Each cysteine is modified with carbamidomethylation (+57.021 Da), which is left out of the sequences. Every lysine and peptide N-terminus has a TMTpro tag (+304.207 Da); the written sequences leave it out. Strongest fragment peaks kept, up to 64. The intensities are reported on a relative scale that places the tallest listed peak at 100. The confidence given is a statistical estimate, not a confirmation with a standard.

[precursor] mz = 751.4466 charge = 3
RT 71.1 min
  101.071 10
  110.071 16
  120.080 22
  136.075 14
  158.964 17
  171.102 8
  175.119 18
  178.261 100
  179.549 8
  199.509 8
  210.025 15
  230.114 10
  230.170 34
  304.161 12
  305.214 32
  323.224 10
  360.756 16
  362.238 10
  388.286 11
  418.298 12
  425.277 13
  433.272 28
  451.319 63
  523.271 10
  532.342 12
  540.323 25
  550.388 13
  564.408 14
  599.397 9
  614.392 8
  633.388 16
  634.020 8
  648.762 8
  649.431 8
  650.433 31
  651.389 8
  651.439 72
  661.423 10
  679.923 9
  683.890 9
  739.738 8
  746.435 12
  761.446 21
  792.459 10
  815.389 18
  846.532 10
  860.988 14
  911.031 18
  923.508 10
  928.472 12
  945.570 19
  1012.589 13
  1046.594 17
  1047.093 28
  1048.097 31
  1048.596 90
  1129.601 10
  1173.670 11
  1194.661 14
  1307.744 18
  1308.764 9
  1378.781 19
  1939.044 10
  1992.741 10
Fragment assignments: 451.32 y1 | 305.21 cleaved tag | 433.27 b1 | 540.32 y6(2+) | 761.45 b4 | 1378.78 y9 | 945.57 b6 | 1307.74 y8 | 633.39 b3 | 360.76 y3(2+) | 1194.66 y7 | 860.99 y12(2+) | 564.41 y2 | 425.28 y4(2+) | 746.44 y10(2+) | 532.34 b2 | 1173.67 b8 | 101.07 Q immonium
Interpretation: QVTQLAIDTEERLK
Confidence in the match: 0.99
Precursor error: +6.5 ppm; Intensity explained: 30%; Source protein: Eukaryotic translation initiation factor 4 gamma 1 (Eif4g1, Q6NZJ6); Location: 786-799; Organism: Mus musculus; Order not shown by the fragments: T9-E10

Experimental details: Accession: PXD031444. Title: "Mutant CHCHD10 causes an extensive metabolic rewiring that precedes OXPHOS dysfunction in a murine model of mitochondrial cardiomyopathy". Sampled organism(s): Mus musculus. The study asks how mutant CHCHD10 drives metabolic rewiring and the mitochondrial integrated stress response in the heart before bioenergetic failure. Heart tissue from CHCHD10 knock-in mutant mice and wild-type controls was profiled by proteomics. Sample details: material: heart. The digesting enzyme was trypsin. Tandem mass spectra were obtained on Orbitrap Fusion Lumos by means of HCD fragmentation.